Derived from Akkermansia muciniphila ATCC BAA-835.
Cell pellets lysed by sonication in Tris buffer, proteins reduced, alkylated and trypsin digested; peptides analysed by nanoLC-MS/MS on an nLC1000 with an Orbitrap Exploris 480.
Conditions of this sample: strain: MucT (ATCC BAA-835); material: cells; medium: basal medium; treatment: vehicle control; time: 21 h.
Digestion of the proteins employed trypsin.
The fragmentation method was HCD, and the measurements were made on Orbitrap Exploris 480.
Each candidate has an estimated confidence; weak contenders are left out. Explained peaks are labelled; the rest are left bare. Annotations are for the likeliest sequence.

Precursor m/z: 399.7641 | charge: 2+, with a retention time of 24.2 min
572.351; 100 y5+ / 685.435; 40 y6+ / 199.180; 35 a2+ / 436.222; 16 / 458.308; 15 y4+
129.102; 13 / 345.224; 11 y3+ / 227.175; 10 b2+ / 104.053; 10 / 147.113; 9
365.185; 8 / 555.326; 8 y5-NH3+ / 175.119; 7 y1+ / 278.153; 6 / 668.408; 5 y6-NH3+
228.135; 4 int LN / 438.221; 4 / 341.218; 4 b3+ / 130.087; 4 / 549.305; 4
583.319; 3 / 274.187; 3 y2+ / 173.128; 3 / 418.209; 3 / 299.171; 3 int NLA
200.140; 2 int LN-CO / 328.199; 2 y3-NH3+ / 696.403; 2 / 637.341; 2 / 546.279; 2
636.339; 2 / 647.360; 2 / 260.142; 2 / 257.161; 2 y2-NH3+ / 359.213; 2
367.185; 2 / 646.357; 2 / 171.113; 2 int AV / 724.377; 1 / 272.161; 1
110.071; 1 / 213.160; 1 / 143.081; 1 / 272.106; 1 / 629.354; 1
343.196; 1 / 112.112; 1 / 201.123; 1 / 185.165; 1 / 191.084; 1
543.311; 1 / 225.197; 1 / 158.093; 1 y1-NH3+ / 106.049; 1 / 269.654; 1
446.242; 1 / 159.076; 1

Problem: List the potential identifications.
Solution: ILNLAVR (99%)
Likely also present: MKVLSSLASMK (3+, m/z 398.89): 147.11 is y1+; 260.14 is b2+; 278.15 is y2+; 359.21 is b3+; 365.19 is y3+; 436.22 is y4+; 549.31 is y5+; 636.34 is y6+; 646.36 is b6+